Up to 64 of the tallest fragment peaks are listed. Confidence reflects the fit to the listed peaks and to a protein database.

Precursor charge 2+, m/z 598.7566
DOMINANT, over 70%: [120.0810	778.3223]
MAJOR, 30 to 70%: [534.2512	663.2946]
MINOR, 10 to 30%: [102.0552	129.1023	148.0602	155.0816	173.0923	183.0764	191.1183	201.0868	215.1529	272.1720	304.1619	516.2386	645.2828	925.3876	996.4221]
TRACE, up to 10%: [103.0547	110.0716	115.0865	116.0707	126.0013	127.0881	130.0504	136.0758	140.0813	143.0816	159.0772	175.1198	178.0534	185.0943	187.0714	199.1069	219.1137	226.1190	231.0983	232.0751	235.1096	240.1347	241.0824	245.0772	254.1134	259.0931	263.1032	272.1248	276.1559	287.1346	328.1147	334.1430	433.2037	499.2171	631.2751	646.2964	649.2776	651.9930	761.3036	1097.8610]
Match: EAAFDETERE (very high, 99%)
Modifications: none | Chemical formula: C49H73N13O22 | Theoretical neutral mass: 1195.4993 Da | Precursor error: -0.6 ppm | Bond coverage: 8 of 9 | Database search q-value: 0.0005 | Protein match: Antiviral innate immune response receptor RIG-I (Rigi, Q6Q899) | Protein positions: 577-586 | Protein's organism: Mus musculus | Cleavage: one end was not made by the enzyme | Order not fixed by the main ion series: E1-A2
Peak assignments:
ion	m/z
a1	102.0552
int(AA-CO)	115.0865
F immonium	120.0810
y1-H2O	130.0504
int(AA)	143.0816
y1	148.0602
a2	173.0923
b2-H2O	183.0764
int(AF-CO)	191.1183
b2	201.0868
int(AF)	219.1137
int(ET)	231.0983
int(FD-CO)	235.1096
int(DE)	245.0772
b3-H2O	254.1134
int(FD)	263.1032
b3	272.1248
y2-NH3	287.1346
y2	304.1619
y3	433.2037
y4-H2O	516.2386
y4	534.2512
y5-H2O	645.2828
y5	663.2946
y6	778.3223
y7	925.3876
y8	996.4221

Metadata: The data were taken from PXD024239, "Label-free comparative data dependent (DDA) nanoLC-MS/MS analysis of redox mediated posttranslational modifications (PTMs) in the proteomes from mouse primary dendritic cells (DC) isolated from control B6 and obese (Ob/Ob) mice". The origin of the sample is Mus musculus. The study asks whether obesity and type 2 diabetes-like metabolic conditions increase glycation, glycoxidation and carbonylation of proteins in antigen presenting cells. Dendritic cells were isolated from leptin-deficient Ob/Ob mice and age-matched C57BL/6 controls in biological triplicates, and label-free bottom-up proteomics mapped redox-mediated post-translational modifications. For digestion, trypsin was used. Acquisition instrument: Q Exactive HF.